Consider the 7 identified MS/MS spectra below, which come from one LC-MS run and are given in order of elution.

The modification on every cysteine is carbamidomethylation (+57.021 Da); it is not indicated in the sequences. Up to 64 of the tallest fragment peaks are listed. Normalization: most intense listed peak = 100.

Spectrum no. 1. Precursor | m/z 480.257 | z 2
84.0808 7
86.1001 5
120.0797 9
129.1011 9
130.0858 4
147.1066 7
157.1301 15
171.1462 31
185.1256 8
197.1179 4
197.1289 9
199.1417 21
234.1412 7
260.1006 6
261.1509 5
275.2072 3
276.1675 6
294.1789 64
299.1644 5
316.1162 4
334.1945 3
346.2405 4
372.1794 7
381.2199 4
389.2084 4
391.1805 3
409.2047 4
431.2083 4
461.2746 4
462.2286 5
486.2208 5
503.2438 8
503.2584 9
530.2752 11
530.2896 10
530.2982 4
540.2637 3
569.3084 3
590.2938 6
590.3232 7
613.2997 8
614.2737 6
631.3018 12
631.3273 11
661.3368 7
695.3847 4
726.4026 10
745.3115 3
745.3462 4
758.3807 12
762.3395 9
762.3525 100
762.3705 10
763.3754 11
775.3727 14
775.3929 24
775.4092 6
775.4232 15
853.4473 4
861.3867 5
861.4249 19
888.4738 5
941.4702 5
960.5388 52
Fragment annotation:
| m/z | ion |
|---|---|
| 775.39 | y7 |
| 758.38 | y7-NH3 |
| 129.10 | y1-H2O |
| 185.13 | b2 |
| 84.08 | imm(K-NH3) |
| 590.32 | y5 |
| 614.27 | b6 |
| 888.47 | y8 |
| 461.27 | y4 |
| 130.09 | y1-NH3 |
| 346.24 | y3 |
| 275.21 | y2 |
Potential peptides:
1) ALNAEDAKK (confidence 90%)

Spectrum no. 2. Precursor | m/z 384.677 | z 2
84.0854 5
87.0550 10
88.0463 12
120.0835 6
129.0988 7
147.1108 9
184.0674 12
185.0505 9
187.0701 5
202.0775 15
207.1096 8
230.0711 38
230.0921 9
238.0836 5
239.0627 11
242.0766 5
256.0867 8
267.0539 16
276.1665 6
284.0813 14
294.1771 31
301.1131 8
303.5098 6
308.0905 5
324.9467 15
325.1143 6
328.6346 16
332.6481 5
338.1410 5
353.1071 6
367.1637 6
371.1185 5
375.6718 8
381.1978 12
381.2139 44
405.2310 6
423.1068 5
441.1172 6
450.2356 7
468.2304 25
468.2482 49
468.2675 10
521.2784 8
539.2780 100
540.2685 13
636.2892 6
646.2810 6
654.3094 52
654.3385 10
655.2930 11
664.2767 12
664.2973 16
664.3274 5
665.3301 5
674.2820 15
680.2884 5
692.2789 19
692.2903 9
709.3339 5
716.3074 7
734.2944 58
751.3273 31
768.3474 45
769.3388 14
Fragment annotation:
| m/z | ion |
|---|---|
| 539.28 | y5 |
| 654.31 | y6 |
| 468.25 | y4 |
| 768.35 | p |
| 381.21 | y3 |
| 294.18 | y2 |
| 87.06 | a1 |
| 147.11 | y1 |
| 301.11 | b3 |
| 521.28 | y5-H2O |
| 375.67 | p-H2O++ |
| 450.24 | y4-H2O |
| 120.08 | imm(F) |
| 636.29 | y6-H2O |
| 371.12 | b4-NH3 |
Potential peptides:
1) NDASSFK (confidence 99%)

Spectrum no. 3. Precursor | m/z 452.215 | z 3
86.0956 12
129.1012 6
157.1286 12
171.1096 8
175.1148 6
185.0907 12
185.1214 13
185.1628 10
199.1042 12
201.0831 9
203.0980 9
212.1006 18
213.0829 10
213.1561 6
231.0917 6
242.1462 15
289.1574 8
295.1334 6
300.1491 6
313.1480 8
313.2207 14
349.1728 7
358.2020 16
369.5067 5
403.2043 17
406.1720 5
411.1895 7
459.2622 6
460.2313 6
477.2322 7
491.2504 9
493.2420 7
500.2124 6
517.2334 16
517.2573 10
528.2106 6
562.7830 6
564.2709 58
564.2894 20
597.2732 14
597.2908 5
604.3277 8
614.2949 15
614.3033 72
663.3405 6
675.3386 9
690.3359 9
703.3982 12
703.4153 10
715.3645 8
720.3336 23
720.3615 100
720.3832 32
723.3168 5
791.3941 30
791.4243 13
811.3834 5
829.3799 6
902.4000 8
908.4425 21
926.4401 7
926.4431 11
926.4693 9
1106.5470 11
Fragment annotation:
| m/z | ion |
|---|---|
| 614.30 | y6 |
| 908.44 | y9-H2O |
| 403.20 | y4 |
| 597.27 | y6-NH3 |
| 1106.55 | y11-H2O |
| 926.44 | y9 |
| 213.08 | b2-H2O |
| 517.26 | y5 |
| 289.16 | y3 |
| 313.15 | int TPN |
| 411.19 | b4-H2O |
| 349.17 | y7-H2O++ |
| 829.38 | y8 |
| 500.21 | y5-NH3 |
| 562.78 | y11++ |
| 811.38 | y8-H2O |
| 723.32 | b7-H2O |
Potential peptides:
1) ETPTPNTPNNGGR (confidence 99%)

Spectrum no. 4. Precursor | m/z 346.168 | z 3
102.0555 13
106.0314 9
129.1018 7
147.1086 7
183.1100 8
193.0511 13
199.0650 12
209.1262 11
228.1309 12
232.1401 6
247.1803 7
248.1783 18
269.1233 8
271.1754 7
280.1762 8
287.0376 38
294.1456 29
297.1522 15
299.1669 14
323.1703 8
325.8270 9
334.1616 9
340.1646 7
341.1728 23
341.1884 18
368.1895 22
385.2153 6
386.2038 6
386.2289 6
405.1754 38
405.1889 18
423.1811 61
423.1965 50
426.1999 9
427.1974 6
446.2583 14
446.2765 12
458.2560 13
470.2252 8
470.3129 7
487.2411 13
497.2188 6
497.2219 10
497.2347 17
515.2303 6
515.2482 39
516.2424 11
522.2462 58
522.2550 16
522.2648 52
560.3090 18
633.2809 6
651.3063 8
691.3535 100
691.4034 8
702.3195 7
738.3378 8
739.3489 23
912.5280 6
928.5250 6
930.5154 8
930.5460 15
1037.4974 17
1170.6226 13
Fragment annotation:
| m/z | ion |
|---|---|
| 423.20 | y3 |
| 515.25 | b6 |
| 405.18 | y3-H2O |
| 294.15 | y2 |
| 368.19 | b5-H2O |
| 405.19 | y7++ |
| 497.23 | b6-H2O |
| 522.26 | y4 |
| 299.17 | b4 |
| 102.06 | imm(E) |
| 228.13 | b3 |
| 738.34 | y6 |
| 651.31 | y5 |
| 340.16 | p-H2O+++ |
| 271.18 | a4 |
| 129.10 | a2 |
| 386.20 | b5 |
| 633.28 | y5-H2O |
Potential peptides:
1) VGAASEVEM(+15.99)K (confidence 99%)

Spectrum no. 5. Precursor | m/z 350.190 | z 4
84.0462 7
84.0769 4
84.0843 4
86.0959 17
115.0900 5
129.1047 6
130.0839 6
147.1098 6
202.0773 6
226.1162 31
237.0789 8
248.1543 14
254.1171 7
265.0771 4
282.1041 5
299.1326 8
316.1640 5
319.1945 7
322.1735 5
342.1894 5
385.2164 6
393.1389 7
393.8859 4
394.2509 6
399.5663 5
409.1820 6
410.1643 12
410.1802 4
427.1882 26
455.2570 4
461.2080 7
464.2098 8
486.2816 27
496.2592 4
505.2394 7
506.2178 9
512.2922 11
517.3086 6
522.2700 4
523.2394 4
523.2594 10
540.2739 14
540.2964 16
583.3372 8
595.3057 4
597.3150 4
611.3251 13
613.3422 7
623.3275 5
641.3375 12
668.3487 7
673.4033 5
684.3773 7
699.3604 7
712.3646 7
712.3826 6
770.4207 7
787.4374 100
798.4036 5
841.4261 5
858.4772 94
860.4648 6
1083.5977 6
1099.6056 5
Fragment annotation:
| m/z | ion |
|---|---|
| 787.44 | y7 |
| 858.48 | y8 |
| 226.12 | int PQ |
| 486.28 | y9++ |
| 427.19 | b4 |
| 86.10 | imm(L/I) |
| 540.27 | b5 |
| 248.15 | y2 |
| 611.33 | b6 |
| 410.16 | b4-NH3 |
| 523.26 | b5-NH3 |
| 299.13 | b3 |
| 770.42 | y7-NH3 |
| 319.19 | y3 |
| 130.08 | y1-NH3 |
| 147.11 | y1 |
| 202.08 | b2 |
| 385.22 | y7-H2O++ |
| 409.18 | b4-H2O |
| 399.57 | y11+++ |
| 282.10 | b3-NH3 |
| 673.40 | y6 |
| 1099.61 | y10 |
| 522.27 | b5-H2O |
Potential peptides:
1) NSPQLANRPTATK (confidence 99%)

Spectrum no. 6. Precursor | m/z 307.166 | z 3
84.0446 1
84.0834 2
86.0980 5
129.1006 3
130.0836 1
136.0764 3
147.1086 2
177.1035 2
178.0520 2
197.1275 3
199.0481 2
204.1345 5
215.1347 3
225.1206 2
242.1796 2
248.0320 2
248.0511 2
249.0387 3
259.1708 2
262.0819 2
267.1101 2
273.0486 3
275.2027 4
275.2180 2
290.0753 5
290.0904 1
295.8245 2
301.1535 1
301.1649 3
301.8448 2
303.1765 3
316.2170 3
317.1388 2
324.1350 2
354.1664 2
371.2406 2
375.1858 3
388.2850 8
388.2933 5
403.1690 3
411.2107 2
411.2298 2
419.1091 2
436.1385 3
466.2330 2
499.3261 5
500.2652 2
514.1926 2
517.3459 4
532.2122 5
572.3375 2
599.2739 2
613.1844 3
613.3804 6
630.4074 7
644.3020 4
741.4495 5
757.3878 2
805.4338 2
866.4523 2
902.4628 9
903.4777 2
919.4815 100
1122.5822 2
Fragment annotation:
| m/z | ion |
|---|---|
| 630.41 | y5 |
| 613.38 | y5-NH3 |
| 741.45 | y6-H2O |
| 388.29 | y3 |
| 532.21 | b4 |
| 86.10 | imm(L/I) |
| 499.33 | y4-H2O |
| 290.08 | b2 |
| 275.20 | y2 |
| 403.17 | b3 |
| 129.10 | y1-H2O |
| 301.16 | p-H2O+++ |
| 259.17 | y4++ |
| 262.08 | a2 |
| 514.19 | b4-H2O |
| 84.04 | imm(E-H2O) |
Potential peptides:
1) CEIEIKK (confidence 95%)

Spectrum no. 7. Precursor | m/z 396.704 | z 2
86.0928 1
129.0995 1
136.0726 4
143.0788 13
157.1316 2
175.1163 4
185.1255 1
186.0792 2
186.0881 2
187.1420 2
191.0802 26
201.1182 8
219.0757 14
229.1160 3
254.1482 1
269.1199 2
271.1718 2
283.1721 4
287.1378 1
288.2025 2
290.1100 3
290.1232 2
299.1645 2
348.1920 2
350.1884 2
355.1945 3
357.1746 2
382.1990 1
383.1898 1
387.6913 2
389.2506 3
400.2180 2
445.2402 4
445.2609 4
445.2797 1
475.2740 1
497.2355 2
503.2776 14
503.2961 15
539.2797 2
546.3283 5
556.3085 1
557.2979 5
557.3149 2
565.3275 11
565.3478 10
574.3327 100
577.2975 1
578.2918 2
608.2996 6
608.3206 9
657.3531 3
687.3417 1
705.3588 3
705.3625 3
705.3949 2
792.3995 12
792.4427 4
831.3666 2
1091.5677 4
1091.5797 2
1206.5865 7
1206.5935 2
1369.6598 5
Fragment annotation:
| m/z | ion |
|---|---|
| 574.33 | y5 |
| 503.30 | y4 |
| 219.08 | b2 |
| 792.40 | p |
| 557.30 | y5-NH3 |
| 175.12 | y1 |
| 389.25 | y3 |
| 705.36 | y6 |
| 400.22 | int ANTL |
| 288.20 | y2 |
| 186.09 | int AN |
| 271.17 | y2-NH3 |
Potential peptides:
1) SMANTLR (confidence 99%)

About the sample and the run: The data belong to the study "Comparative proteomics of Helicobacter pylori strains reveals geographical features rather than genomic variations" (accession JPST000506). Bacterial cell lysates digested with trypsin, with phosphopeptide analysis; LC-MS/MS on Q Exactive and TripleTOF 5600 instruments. Recorded for this sample: organism: Helicobacter pylori. Proteolysis: trypsin.